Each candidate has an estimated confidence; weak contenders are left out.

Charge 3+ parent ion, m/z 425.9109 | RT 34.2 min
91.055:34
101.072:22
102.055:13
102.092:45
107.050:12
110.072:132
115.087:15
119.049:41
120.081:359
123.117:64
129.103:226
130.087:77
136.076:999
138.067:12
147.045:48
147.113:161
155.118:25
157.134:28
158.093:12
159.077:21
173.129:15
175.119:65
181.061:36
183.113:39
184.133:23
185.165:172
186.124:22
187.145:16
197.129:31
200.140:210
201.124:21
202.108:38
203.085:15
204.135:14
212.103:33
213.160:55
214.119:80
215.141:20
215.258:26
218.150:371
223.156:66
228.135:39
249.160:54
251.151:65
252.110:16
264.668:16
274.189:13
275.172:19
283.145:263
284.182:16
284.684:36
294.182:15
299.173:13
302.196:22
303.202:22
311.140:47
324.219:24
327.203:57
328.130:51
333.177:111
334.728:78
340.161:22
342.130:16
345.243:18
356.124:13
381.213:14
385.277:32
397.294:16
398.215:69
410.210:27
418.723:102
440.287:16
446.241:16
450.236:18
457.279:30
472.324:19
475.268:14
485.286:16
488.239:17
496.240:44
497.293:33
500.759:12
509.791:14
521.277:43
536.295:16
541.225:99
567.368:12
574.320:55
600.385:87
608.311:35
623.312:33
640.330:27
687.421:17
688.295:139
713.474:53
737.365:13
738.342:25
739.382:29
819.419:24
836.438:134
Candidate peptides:
1) IVNLPNQVGGHK (0.98)
Calculated mass: 1274.7095 Da; Precursor error: +1.1 ppm; Share of listed intensity explained: 22%; Bonds covered: 6 of 11; Measured neutral mass: 1274.711 Da; Residues whose order the peaks leave open: I1-V2, N6-V8, G9-H11
Peak labels: 147.113 = y1 +K; 398.215 = y4 +GGH; 739.382 = y7 +NQV; 836.438 = y8 +P; 418.723 = y8++; 475.268 = y9++ +L; 213.160 = b2 +IV; 327.203 = b3 +N; 440.287 = b4 +L; 129.103 = y1-H2O; 130.087 = y1-NH3; 608.311 = y6-NH3; 819.419 = y8-NH3; 410.210 = y8-NH3++; 185.165 = a2; 101.072 = immonium Q; 110.072 = immonium H

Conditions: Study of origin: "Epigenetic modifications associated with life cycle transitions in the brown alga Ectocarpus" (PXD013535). The sample was taken from Ectocarpus siliculosus. Proteolytic enzyme: trypsin. Note that the data were acquired on Q Exactive HF-X with HCD fragmentation.